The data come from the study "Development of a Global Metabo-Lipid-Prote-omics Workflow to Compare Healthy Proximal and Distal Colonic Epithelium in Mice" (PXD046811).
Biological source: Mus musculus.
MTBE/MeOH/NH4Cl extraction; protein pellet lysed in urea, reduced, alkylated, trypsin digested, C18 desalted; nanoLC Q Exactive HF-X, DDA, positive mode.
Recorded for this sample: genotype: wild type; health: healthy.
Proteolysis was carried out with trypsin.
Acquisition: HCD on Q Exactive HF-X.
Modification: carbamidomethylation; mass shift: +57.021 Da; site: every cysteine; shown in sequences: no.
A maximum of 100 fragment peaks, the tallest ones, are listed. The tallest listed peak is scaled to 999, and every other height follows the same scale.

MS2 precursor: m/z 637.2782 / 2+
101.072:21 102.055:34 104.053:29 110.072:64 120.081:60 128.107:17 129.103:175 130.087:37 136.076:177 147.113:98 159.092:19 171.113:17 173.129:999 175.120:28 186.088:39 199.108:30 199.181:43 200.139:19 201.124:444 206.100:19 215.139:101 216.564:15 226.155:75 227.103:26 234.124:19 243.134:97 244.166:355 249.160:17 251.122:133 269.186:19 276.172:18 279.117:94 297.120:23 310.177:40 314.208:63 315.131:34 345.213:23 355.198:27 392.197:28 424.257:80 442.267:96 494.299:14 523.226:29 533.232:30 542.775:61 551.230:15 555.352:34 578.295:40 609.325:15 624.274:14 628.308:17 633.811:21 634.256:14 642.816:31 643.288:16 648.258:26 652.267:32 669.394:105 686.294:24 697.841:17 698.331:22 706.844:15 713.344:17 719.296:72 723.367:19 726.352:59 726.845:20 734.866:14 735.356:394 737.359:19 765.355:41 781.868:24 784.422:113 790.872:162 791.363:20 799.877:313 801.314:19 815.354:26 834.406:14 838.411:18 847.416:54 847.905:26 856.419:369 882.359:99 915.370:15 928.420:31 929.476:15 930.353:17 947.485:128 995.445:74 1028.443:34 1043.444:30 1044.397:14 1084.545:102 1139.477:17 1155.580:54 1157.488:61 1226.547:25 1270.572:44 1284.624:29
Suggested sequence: MFLYADNEDR (prob. 90%)
Modifications: none
Molecular formula: C55H80N14O19S
Calculated mass: 1272.5445 Da
Precursor error: -2.1 ppm
Share of listed intensity explained: 13%
Cleavages seen: 6 of 9
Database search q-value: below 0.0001
Neutral mass: 1272.542 Da
Order not shown by the fragments: M1-F2, N7-D9
Labelled peaks: imm. E at 102.055 | imm. M at 104.053 | imm. F at 120.081 | imm. Y at 136.076 | y1 at 175.120 | a2 at 251.122 | b2 at 279.117 | b3 at 392.197 | y4 at 533.232 | y5 at 648.258 | y6 at 719.296 | y7 at 882.359 | y8 at 995.445